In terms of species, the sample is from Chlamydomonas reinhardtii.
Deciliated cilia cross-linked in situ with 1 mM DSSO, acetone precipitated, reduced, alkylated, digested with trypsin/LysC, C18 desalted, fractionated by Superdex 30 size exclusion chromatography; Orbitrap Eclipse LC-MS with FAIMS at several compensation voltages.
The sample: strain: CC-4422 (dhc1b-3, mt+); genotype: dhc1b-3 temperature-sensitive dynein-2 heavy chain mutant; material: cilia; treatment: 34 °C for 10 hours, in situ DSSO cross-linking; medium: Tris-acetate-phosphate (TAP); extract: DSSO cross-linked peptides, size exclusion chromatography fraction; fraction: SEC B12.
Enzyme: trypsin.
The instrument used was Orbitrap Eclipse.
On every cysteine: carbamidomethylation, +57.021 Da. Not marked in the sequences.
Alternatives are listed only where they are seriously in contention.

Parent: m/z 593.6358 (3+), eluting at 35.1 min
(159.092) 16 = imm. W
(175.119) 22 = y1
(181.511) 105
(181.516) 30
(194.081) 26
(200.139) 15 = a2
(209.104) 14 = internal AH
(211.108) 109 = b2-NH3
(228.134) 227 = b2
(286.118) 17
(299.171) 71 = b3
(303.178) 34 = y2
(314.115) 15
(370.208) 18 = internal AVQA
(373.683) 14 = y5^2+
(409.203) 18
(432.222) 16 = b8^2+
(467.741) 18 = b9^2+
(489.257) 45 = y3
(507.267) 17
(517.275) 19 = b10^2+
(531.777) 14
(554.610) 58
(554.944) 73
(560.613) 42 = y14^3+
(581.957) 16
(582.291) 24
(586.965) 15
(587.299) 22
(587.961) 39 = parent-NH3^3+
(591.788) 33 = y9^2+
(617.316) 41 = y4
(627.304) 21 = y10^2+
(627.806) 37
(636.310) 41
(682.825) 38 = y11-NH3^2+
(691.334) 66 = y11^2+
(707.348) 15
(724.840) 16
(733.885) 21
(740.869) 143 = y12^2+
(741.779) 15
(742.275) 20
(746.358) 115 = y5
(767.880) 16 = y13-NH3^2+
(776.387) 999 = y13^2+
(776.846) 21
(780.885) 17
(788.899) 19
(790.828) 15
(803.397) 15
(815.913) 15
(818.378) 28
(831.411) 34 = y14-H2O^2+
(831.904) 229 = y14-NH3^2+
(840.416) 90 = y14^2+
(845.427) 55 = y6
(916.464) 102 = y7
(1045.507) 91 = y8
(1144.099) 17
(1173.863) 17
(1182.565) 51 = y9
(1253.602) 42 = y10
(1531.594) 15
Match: VQAVQAHEAVEQWQR 99%
Modified residues: none; Explained intensity: 78%; Backbone bonds with an ion: 14 of 14; Measured neutral mass: 1777.886 Da; Residues whose order the peaks leave open: none